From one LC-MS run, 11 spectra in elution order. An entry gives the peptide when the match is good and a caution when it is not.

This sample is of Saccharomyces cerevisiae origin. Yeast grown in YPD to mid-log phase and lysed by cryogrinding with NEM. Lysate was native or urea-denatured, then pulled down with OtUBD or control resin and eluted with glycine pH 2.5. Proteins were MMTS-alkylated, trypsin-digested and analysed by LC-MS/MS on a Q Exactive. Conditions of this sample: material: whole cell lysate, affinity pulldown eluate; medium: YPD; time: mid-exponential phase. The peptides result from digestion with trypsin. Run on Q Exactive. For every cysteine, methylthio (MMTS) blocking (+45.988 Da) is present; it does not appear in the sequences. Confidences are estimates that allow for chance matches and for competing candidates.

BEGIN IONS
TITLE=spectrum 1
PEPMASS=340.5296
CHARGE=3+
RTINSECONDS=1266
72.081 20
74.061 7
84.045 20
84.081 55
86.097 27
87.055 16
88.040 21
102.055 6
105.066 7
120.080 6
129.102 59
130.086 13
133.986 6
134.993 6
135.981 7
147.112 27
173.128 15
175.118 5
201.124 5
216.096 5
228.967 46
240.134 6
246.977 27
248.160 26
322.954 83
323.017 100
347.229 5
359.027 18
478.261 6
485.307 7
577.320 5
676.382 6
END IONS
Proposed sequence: SQKVETVTK
How sure: 99%
Monoisotopic mass: 1018.5659 Da
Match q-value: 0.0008
Residues the ladder does not order: S1-Q2, E5-T6
Identified fragments: y1 = 147.112; y1^2 = 74.061; y2 = 248.160; y3 = 347.229; y5 = 577.320; y6 = 676.382; b2 = 216.096; y1-H2O = 129.102; y1-NH3 = 130.086; immonium V = 72.081; immonium E-H2O = 84.045; immonium K-NH3 = 84.081; immonium E = 102.055

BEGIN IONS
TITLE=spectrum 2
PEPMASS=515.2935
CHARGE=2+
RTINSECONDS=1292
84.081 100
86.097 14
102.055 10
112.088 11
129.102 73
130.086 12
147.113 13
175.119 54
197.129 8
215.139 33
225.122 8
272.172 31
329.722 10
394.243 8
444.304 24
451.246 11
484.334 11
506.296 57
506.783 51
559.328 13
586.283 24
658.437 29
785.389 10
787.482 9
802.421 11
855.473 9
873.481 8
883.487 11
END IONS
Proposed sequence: KVNEDIRR
How sure: 99%
Monoisotopic mass: 1028.5727 Da
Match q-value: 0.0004
Residues the ladder does not order: N3-E4, I6-R7
Identified fragments: y1 = 175.119; y3 = 444.304; y4 = 559.328; y6 = 802.421; y7^2 = 451.246; b5 = 586.283; b7 = 855.473; y6-NH3 = 785.389; prec-NH3^2 = 506.783; immonium K-NH3 = 84.081; immonium L/I = 86.097; immonium E = 102.055; immonium R-NH3 = 112.088

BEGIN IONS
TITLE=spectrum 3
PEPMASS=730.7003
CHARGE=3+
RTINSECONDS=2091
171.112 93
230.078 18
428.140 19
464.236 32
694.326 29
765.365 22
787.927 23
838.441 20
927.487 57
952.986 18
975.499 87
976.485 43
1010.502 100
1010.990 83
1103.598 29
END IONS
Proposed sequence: AVDNDTAGSAGKKPLATESTEK
How sure: 90%
Monoisotopic mass: 2189.0812 Da
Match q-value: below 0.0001
Residues the ladder does not order: A1-V2, N4-D5, A7-K12, P14-L15, T17-E18, S19-K22
Identified fragments: y4 = 464.236; y6 = 694.326; y7 = 765.365; y9 = 975.499; y10 = 1103.598; y16^2 = 787.927; y17^2 = 838.441; y19^2 = 952.986; y20^2 = 1010.502; b2 = 171.112; internal DN = 230.078

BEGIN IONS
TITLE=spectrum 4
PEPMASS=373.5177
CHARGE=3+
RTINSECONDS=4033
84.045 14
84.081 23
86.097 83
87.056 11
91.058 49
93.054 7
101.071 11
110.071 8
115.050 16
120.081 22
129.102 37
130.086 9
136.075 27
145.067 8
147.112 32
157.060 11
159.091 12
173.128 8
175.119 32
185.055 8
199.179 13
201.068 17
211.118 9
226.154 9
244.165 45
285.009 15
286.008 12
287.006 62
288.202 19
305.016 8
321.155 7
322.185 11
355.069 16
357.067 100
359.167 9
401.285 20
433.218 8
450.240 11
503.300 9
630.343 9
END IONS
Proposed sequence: SDRFYQFR
How sure: 99%
Monoisotopic mass: 1117.5305 Da
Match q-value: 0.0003
Residues the ladder does not order: S1-R3, F4-Y5
Identified fragments: y1 = 175.119; y2 = 322.185; y3 = 450.240; b3 = 359.167; y3-NH3 = 433.218; b2-H2O = 185.055; immonium Q-NH3 = 84.045; immonium Q = 101.071; immonium F = 120.081; immonium Y = 136.075

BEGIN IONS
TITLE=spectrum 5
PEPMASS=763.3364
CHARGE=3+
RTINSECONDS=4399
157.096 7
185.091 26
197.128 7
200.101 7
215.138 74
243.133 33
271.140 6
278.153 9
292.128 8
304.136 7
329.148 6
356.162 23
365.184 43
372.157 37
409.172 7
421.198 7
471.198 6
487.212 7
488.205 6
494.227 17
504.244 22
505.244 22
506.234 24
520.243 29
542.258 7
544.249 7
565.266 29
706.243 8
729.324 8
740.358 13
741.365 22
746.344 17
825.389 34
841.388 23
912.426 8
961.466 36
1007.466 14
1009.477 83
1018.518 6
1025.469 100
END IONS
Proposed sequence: EIM(ox)ATTTDDDGIPSPSHPMEK
How sure: 80%
Could also be: EIMATTTDDDGIPSPSHPM(ox)EK (10%)
These differ only in where the modification sits.
Identified fragments, assuming the first: y4 = 504.244; y7 = 825.389; y8 = 912.426; y9 = 1009.477; y9^2 = 505.244; b2 = 243.133; y6-NH3^2 = 356.162; b3-H2O = 372.157; b5-H2O = 544.249; b7-H2O = 746.344; a2 = 215.138; internal PS-CO = 157.096; internal PS = 185.091; internal PSPSH = 506.234

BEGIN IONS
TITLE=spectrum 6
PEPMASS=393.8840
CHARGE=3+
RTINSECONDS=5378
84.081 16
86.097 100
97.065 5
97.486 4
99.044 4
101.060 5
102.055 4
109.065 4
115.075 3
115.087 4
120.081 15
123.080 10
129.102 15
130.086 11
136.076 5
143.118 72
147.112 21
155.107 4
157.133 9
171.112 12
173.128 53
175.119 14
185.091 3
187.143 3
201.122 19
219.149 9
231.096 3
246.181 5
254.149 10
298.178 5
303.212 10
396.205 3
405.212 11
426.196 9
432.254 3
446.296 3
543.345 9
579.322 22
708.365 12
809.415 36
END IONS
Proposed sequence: GISLTEFEKR
How sure: 99%
Monoisotopic mass: 1178.6295 Da
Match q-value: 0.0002
Residues the ladder does not order: G1-I2, S3-L4
Identified fragments: y1 = 175.119; y2 = 303.212; y3 = 432.254; y4 = 579.322; y5 = 708.365; y6 = 809.415; y6^2 = 405.212; b2 = 171.112; y6-H2O^2 = 396.205; a2 = 143.118; internal IS-CO = 173.128; internal IS = 201.122; internal TE = 231.096; immonium K-NH3 = 84.081; immonium L/I = 86.097; immonium E = 102.055; immonium F = 120.081

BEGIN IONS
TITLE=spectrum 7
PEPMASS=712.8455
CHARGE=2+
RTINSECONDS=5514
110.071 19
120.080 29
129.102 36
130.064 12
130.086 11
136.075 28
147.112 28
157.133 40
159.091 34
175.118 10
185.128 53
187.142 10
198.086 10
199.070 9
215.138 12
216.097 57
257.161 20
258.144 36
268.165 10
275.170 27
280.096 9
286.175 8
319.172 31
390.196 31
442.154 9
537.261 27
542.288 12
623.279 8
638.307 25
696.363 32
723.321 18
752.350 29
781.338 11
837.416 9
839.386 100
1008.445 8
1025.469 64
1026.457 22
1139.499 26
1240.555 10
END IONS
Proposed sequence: LATNWSNTFDQK
How sure: 99%
Monoisotopic mass: 1423.6732 Da
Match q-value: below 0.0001
Residues the ladder does not order: L1-A2
Identified fragments: y1 = 147.112; y2 = 275.170; y3 = 390.196; y4 = 537.261; y5 = 638.307; y6 = 752.350; y7 = 839.386; y8 = 1025.469; y9 = 1139.499; y10 = 1240.555; b2 = 185.128; b3 = 286.175; y1-H2O = 129.102; y1-NH3 = 130.086; y2-H2O = 257.161; y2-NH3 = 258.144; y8-NH3 = 1008.445; b3-H2O = 268.165; a2 = 157.133; internal TN-H2O = 198.086; internal TN = 216.097; immonium F = 120.080; immonium W = 159.091

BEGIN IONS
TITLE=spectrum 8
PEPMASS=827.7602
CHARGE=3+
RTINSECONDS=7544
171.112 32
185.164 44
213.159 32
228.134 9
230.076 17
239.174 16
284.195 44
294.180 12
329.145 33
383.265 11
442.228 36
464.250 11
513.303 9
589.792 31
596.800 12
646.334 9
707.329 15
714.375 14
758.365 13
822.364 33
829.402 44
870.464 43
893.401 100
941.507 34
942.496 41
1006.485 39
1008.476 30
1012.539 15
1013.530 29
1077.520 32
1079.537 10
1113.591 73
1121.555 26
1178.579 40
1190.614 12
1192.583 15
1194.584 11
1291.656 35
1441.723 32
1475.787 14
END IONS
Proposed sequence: VAIVQDTQHADLLAIADNEGM(ox)IK
How sure: 99%
Monoisotopic mass: 2480.2581 Da
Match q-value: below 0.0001
Residues the ladder does not order: V1-A2, Q5-D11, N18-E19, G20-K23
Identified fragments: y4 = 464.250; y6 = 707.329; y7 = 822.364; y8 = 893.401; y9 = 1006.485; y10 = 1077.520; y11 = 1190.614; b2 = 171.112; b3 = 284.195; b4 = 383.265; b11 = 1178.579; b11^2 = 589.792; b12 = 1291.656; b12^2 = 646.334; b14 = 1475.787; y7-CH4SO = 758.365; y8-CH4SO = 829.402; y10-CH4SO = 1013.530; internal IV-CO = 185.164; internal IV = 213.159; internal VQ = 228.134; internal DN = 230.076

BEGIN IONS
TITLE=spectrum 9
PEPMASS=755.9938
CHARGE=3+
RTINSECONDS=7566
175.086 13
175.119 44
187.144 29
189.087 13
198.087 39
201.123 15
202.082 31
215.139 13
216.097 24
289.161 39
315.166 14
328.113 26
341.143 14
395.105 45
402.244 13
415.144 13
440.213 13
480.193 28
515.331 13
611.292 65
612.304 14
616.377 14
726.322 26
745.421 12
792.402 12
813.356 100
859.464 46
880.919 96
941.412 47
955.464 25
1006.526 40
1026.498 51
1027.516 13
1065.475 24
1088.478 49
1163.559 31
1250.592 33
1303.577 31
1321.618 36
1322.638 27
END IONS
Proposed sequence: GSAFSPDDSVSQFQSDGFMTR
How sure: 90%
Monoisotopic mass: 2264.9644 Da
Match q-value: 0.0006
Residues the ladder does not order: G1-A3, F4-V10, S11-Q12, G17-T20
Identified fragments: y1 = 175.119; y5 = 611.292; y6 = 726.322; y7 = 813.356; y8 = 941.412; y9 = 1088.478; y11 = 1303.577; b3 = 216.097; b3-H2O = 198.087; internal VSQ = 315.166; internal PDD = 328.113; internal SPDD = 415.144

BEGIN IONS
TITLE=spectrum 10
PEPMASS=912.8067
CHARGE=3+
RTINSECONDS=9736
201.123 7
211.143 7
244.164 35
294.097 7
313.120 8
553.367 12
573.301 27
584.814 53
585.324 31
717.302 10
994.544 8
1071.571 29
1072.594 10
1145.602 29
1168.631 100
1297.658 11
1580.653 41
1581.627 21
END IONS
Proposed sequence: EHVHTISLLDFFEPPTLQEIQSR
How sure: 60%
Identified fragments: y9 = 1071.571; y10 = 1168.631; y10^2 = 584.814; y11 = 1297.658; b10 = 1145.602; b10^2 = 573.301; internal IS = 201.123

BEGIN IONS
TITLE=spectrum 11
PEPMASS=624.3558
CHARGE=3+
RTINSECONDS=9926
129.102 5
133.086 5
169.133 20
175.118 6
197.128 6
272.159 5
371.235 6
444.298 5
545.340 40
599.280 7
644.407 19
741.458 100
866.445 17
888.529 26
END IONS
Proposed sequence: IGPMEAIATVFPVTGLVR
How sure: 90%
Monoisotopic mass: 1870.0386 Da
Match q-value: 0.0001
Residues the ladder does not order: I1-A6, I7-V10, G15-V17
Identified fragments: y1 = 175.118; y4 = 444.298; y5 = 545.340; y6 = 644.407; y7 = 741.458; y7^2 = 371.235; y8 = 888.529; b6 = 599.280; b9-H2O = 866.445; internal PV-CO = 169.133; internal PV = 197.128; internal ATV = 272.159